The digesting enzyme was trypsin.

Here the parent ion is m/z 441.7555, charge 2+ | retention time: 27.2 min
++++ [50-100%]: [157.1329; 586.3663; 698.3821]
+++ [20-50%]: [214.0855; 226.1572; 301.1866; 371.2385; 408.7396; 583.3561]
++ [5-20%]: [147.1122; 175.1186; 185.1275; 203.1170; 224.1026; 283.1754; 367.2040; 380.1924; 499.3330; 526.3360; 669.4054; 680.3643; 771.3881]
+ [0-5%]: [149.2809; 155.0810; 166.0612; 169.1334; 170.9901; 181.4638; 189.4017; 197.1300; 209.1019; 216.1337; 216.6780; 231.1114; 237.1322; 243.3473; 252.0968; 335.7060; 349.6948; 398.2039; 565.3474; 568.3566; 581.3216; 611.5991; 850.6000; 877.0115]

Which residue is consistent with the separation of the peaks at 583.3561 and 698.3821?
Measured gap 115.0260 versus residue mass 115.0269: a match to aspartate (D).

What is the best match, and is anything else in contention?
AIDGPKPGK (prob. 0.98)

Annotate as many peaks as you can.
mz,ion
147.1122,y1
155.0810,internal GP
157.1329,a2
185.1275,b2
283.1754,y3-H2O
301.1866,y3
349.6948,y7^2
398.2039,internal DGPK
526.3360,y5
583.3561,y6
698.3821,y7